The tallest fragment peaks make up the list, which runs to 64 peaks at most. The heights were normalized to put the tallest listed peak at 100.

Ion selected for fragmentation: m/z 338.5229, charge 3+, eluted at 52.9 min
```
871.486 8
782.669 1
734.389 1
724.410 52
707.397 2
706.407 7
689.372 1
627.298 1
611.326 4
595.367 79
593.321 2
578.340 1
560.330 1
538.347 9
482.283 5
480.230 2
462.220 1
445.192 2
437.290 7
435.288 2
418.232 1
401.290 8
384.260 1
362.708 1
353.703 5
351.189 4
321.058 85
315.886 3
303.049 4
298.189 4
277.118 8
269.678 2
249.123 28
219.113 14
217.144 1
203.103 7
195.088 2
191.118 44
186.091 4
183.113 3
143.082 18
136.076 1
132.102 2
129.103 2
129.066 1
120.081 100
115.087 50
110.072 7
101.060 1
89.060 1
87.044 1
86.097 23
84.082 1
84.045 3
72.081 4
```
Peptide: AAFEGHRLI
Assignment confidence: high, 99%
Lower-ranked matches: n/a
Formula: C46H72N14O12
Calculated monoisotopic mass: 1012.5454 Da
Precursor mass error: +1.4 ppm
Share of listed intensity explained: 76%
Bond coverage: 6 of 8
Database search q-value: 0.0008
From protein: Ankyrin repeat domain-containing protein 50 (ANKRD50, Q9ULJ7)
Order not shown by the fragments: R7-L8
Peak assignments:
```
871.486 8 = y7
782.669 1 = ?
734.389 1 = ?
724.410 52 = y6
707.397 2 = y6-NH3
706.407 7 = y6-H2O
689.372 1 = ?
627.298 1 = ?
611.326 4 = ?
595.367 79 = y5
593.321 2 = ?
578.340 1 = y5-NH3
560.330 1 = ?
538.347 9 = y4
482.283 5 = ?
480.230 2 = internal EGHR
462.220 1 = ?
445.192 2 = ?
437.290 7 = ?
435.288 2 = ?
418.232 1 = ?
401.290 8 = y3
384.260 1 = y3-NH3
362.708 1 = y6(2+)
353.703 5 = y6-H2O(2+)
351.189 4 = internal GHR
321.058 85 = ?
315.886 3 = ?
303.049 4 = ?
298.189 4 = y5(2+)
277.118 8 = internal FE
269.678 2 = y4(2+)
249.123 28 = internal FE-CO
219.113 14 = internal AF
217.144 1 = ?
203.103 7 = ?
195.088 2 = internal GH
191.118 44 = internal AF-CO
186.091 4 = ?
183.113 3 = ?
143.082 18 = b2
136.076 1 = ?
132.102 2 = y1
129.103 2 = ?
129.066 1 = ?
120.081 100 = Imm-F
115.087 50 = a2
110.072 7 = Imm-H
101.060 1 = ?
89.060 1 = ?
87.044 1 = ?
86.097 23 = Imm-L/I
84.082 1 = ?
84.045 3 = Imm-E-H2O
72.081 4 = ?
```

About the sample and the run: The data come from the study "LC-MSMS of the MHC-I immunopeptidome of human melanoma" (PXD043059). The sample is from Homo sapiens. The sample: extract: MHC class I immunoprecipitated peptides. Data were acquired on peptides that had not been treated with a protease. Spectra were acquired on orbitrap.